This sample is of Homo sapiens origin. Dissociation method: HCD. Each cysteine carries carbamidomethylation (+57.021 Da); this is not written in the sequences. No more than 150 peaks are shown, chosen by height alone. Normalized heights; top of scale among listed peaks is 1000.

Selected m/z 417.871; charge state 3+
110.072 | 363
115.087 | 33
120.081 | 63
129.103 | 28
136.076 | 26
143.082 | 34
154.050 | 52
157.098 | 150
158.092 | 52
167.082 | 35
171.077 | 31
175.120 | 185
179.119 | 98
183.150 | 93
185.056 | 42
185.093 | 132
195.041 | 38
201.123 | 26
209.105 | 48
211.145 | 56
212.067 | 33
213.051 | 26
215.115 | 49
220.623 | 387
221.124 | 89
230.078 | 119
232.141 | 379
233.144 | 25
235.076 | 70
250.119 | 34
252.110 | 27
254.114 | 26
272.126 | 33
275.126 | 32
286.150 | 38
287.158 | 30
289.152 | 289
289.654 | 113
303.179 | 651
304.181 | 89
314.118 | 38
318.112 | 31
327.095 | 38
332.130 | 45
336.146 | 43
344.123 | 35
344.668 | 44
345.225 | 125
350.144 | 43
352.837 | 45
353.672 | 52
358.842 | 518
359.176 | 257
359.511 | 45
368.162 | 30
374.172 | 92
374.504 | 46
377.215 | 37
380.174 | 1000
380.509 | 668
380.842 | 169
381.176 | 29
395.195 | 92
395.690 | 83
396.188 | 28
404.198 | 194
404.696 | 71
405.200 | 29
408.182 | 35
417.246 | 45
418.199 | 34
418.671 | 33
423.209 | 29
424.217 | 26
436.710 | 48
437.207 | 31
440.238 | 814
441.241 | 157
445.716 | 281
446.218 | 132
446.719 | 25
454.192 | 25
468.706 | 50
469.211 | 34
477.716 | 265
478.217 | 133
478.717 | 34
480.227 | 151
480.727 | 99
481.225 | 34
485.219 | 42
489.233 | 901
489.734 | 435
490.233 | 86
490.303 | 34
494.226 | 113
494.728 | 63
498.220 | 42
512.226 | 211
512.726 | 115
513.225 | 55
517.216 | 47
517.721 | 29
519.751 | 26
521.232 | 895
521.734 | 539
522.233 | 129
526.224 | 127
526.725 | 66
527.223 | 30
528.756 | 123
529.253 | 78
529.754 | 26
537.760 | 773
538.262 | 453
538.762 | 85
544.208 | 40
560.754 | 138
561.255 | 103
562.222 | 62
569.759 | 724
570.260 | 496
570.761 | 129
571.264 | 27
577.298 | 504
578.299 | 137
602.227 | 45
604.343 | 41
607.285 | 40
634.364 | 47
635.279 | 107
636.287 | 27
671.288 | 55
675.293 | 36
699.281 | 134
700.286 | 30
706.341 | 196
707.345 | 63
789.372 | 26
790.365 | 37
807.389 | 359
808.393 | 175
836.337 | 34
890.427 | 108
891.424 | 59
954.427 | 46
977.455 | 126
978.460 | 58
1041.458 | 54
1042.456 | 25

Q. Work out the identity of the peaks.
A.
175.12 y1 +R
232.14 y2 +G
303.18 y3 +A
440.24 y4 +H
220.62 y4^2
577.30 y5 +H
289.15 y5^2
706.34 y6 +E
353.67 y6^2
807.39 y7 +T
404.20 y7^2
954.43 y8 +M(ox)
477.72 y8^2
1041.46 y9 +S
521.23 y9^2
569.76 y10^2 +P
380.17 y10^3
211.15 b2 +IP
158.09 y1-NH3
215.12 y2-NH3
286.15 y3-NH3
423.21 y4-NH3
344.67 y6-H2O^2
789.37 y7-H2O
790.37 y7-NH3
395.20 y7-H2O^2
890.43 y8-CH4SO
445.72 y8-CH4SO^2
468.71 y8-H2O^2
977.46 y9-CH4SO
489.23 y9-CH4SO^2
512.23 y9-H2O^2
537.76 y10-CH4SO^2
560.75 y10-H2O^2
183.15 a2
157.10 int PS-CO
167.08 int PS-H2O
185.09 int PS
209.11 int HA
235.08 int SM(ox)
275.13 int HH
314.12 int PSM(ox)-H2O
332.13 int PSM(ox)
562.22 int PSM(ox)TE
699.28 int PSM(ox)TEH
110.07 immonium H
221.12 y4^2 iso1
233.14 y2 iso1
289.65 y5^2 iso1
304.18 y3 iso1
380.51 y10^3 iso1
380.84 y10^3 iso2
381.18 y10^3 iso3
404.70 y7^2 iso1
405.20 y7^2 iso2
441.24 y4 iso1
446.22 y8-CH4SO^2 iso1
446.72 y8-CH4SO^2 iso2
469.21 y8-H2O^2 iso1
478.22 y8^2 iso1
478.72 y8^2 iso2
489.73 y9-CH4SO^2 iso1
490.23 y9-CH4SO^2 iso2
512.73 y9-H2O^2 iso1
513.23 y9-H2O^2 iso2
521.73 y9^2 iso1
522.23 y9^2 iso2
538.26 y10-CH4SO^2 iso1
538.76 y10-CH4SO^2 iso2
561.26 y10-H2O^2 iso1
570.26 y10^2 iso1
570.76 y10^2 iso2
571.26 y10^2 iso3
578.30 y5 iso1
700.29 int PSM(ox)TEH iso1
707.35 y6 iso1
808.39 y7 iso1
891.42 y8-CH4SO iso1
978.46 y9-CH4SO iso1
1042.46 y9 iso1

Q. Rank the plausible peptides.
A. IPSM(ox)TEHHAGR
How sure: 0.99
Lower-ranked matches: none in contention